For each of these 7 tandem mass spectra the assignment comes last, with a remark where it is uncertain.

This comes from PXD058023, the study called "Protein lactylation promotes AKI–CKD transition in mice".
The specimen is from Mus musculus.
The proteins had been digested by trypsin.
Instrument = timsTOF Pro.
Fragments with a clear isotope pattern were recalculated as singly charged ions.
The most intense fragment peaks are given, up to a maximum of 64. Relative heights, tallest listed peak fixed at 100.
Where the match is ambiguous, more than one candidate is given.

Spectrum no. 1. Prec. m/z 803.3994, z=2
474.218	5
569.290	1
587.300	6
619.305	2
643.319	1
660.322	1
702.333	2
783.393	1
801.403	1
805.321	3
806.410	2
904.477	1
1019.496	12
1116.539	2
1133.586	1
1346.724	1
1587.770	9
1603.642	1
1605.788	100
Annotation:
- y7, 619.305
- y10 +VSV, 904.477
- y11 +D, 1019.496
- y13 +K(+86.04)I, 1346.724
- b4, 474.218
- b5 +I, 587.300
- b6 +D, 702.333
- b7 +V, 801.403
- b10 +SVE, 1116.539
- b5-H2O, 569.290
- b7-H2O, 783.393
- precursor, 1605.788
Leading candidate: SDGK(+86.04)IDVSVEAASGGK
Confidence: 0.40

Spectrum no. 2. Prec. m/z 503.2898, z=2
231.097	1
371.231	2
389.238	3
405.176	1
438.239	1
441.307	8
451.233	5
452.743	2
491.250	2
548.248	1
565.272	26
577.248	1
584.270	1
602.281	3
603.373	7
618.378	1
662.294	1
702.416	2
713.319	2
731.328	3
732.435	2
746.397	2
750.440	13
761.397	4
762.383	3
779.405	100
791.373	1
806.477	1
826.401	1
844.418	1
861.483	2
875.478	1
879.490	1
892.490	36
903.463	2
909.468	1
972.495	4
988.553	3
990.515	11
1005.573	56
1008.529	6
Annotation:
- y3 +FER, 451.233
- y4 +N, 565.272
- y5 +K(+86.04), 779.405
- y6 +I, 892.490
- b3 +IIK(+86.04), 441.307
- b5 +NF, 702.416
- y4-NH3, 548.248
- y5-H2O, 761.397
- y5-NH3, 762.383
- y6-NH3^2, 438.239
- precursor, 1005.573
Leading candidate: IIK(+86.04)NFER
Confidence: 0.90
Modified residues: hydroxyisobutyrylation on K3 | Monoisotopic mass: 1004.5655 Da | Taxon: Mus musculus

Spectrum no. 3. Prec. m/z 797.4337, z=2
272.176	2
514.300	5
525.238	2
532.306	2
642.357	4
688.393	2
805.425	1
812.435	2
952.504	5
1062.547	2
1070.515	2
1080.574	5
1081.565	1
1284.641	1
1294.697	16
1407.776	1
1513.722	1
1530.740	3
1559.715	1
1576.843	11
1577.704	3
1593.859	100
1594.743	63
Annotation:
- y5, 532.306
- y7 +GV, 688.393
- y9 +YT, 952.504
- y10 +Q, 1080.574
- y11 +K(+86.04), 1294.697
- y12 +I, 1407.776
- b3 +WIK(+86.04), 514.300
- b4 +Q, 642.357
- b5 +Y, 805.425
- b8 +TGV, 1062.547
- a2, 272.176
- precursor, 1593.859
Leading candidate: WIK(+86.04)QYTGVNAISK
Confidence: 0.90
Modified residues: hydroxyisobutyrylation on K3 | Monoisotopic mass: 1592.8562 Da | Taxon: Mus musculus

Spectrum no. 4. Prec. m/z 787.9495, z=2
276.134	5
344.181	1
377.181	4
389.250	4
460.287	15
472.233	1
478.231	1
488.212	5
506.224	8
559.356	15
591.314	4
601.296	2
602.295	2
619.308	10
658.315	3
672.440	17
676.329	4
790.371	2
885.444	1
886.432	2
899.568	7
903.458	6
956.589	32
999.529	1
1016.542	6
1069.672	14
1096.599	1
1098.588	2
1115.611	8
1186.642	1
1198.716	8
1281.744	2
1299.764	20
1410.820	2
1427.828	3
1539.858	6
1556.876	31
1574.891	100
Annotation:
- y2 +K(+86.04)R, 389.250
- y3 +A, 460.287
- y4 +V, 559.356
- y5 +L, 672.440
- y7 +NL, 899.568
- y8 +G, 956.589
- y9 +L, 1069.672
- y10 +E, 1198.716
- y11 +T, 1299.764
- y12 +Q, 1427.828
- b2 +FQ, 276.134
- b3 +T, 377.181
- b4 +E, 506.224
- b5 +L, 619.308
- b6 +G, 676.329
- b7 +N, 790.371
- b8 +L, 903.458
- b9 +L, 1016.542
- b10 +V, 1115.611
- b11 +A, 1186.642
- y11-H2O, 1281.744
- b4-H2O, 488.212
- b5-H2O, 601.296
- b6-H2O, 658.315
- b8-H2O, 885.444
- b8-NH3, 886.432
- b10-NH3, 1098.588
- a4, 478.231
- a5, 591.314
- precursor, 1574.891
- int(TEL), 344.181
Leading candidate: FQTELGNLLVAK(+86.04)R
Confidence: 0.90
Modified residues: hydroxyisobutyrylation on K12 | Monoisotopic mass: 1573.8828 Da | Taxon: Mus musculus

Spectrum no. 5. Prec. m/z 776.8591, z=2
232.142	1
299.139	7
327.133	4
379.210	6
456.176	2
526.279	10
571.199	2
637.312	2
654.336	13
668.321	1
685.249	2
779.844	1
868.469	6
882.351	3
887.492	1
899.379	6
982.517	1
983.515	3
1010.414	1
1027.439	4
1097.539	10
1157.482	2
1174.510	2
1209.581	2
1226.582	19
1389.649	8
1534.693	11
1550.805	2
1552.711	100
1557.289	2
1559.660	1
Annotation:
- y2 +GR, 232.142
- y3 +F, 379.210
- y4 +F, 526.279
- y5 +Q, 654.336
- y6 +K(+86.04), 868.469
- y7 +N, 982.517
- y8 +D, 1097.539
- y9 +E, 1226.582
- y10 +Y, 1389.649
- b2 +YY, 327.133
- b3 +E, 456.176
- b4 +D, 571.199
- b5 +N, 685.249
- b6 +K(+86.04), 899.379
- b7 +Q, 1027.439
- b8 +F, 1174.510
- y5-NH3, 637.312
- b6-NH3, 882.351
- b7-NH3, 1010.414
- b8-NH3, 1157.482
- a2, 299.139
- precursor, 1552.711
Leading candidate: YYEDNK(+86.04)QFFGR
Confidence: 0.90
Modified residues: hydroxyisobutyrylation on K6 | Monoisotopic mass: 1551.6994 Da | Taxon: Mus musculus

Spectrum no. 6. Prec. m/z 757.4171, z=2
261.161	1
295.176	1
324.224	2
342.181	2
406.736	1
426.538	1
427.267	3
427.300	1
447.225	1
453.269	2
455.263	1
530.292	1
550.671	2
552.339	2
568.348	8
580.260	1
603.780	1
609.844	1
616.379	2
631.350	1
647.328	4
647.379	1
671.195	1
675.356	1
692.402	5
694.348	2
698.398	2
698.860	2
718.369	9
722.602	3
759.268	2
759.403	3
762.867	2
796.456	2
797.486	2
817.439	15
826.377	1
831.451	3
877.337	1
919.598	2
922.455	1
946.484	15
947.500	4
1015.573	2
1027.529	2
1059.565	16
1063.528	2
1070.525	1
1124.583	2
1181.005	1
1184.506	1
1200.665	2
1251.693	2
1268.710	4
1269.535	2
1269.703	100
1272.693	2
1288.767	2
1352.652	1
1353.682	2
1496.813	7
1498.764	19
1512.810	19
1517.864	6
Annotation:
- y4, 647.328
- y5 +A, 718.369
- y6 +V, 817.439
- y7 +E, 946.484
- y8 +L, 1059.565
- y8^2, 530.292
- y10 +PL, 1269.703
- b3 +MLP, 342.181
- b4 +L, 455.263
- b5 +L, 568.348
- b7 +EV, 796.456
- y10-H2O, 1251.693
- int(LPL), 324.224
- int(PLLE), 453.269
- int(PLLEV), 552.339
Leading candidate: MLPLLEVAEK(+86.04)ER
Confidence: 0.90
Modified residues: hydroxyisobutyrylation on K10 | Monoisotopic mass: 1512.8222 Da | Taxon: Mus musculus

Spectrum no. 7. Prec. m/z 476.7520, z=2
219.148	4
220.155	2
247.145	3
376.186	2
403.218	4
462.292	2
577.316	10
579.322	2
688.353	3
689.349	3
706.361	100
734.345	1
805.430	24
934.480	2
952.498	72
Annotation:
- y3 +TK(+86.04)K, 462.292
- y4 +D, 577.316
- y5 +E, 706.361
- y6 +V, 805.430
- y6^2, 403.218
- b2 +FV, 247.145
- b3 +E, 376.186
- y5-H2O, 688.353
- a2, 219.148
- precursor, 952.498
Leading candidate: FVEDTK(+86.04)K
Confidence: 0.85
Modified residues: hydroxyisobutyrylation on K6 | Monoisotopic mass: 951.4913 Da | Taxon: Mus musculus